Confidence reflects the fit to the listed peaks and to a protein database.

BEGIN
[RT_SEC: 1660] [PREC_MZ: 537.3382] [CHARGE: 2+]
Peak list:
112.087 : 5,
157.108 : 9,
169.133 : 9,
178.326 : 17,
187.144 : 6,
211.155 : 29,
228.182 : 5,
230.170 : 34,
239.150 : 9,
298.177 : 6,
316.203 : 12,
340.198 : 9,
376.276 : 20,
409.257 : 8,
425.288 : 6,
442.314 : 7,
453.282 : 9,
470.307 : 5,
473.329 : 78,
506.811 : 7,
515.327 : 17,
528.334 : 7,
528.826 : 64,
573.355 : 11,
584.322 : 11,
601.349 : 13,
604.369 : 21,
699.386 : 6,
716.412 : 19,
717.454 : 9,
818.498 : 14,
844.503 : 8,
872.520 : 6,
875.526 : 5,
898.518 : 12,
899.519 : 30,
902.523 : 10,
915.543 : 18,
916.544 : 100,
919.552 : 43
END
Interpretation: RVTIMPK(tmt)
Match confidence: 0.99
Next best: none in contention
PTMs: a TMT 6/10/11-plex tag on K7
Formula: C45[13C]4H89N12[15N]O11S
Theoretical neutral mass: 1072.6630 Da
Intensity explained: 46%
Backbone bonds with an ion: 5 of 6
Measured neutral mass: 1072.662 Da
Interpreted peaks: 473.33 (y2), 528.83 (prec-NH3²⁺), 230.17 (intact tag), 604.37 (y3), 376.28 (y1), 818.50 (y5), 601.35 (b5), 584.32 (b5-NH3), 573.36 (a5), 453.28 (b4-NH3), 239.15 (b2-NH3), 717.45 (y4), 340.20 (b3-NH3), 528.33 (prec-H2O²⁺), 442.31 (a4), 470.31 (b4), 228.18 (a2), 112.09 (Imm-R-NH3)

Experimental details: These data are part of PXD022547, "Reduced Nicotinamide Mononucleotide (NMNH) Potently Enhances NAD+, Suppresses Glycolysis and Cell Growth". The sample derives from Homo sapiens. Recorded for this sample: material: cultured cells. The proteins were cleaved with trypsin. The spectra come from Orbitrap Fusion Lumos, and fragmentation was by HCD.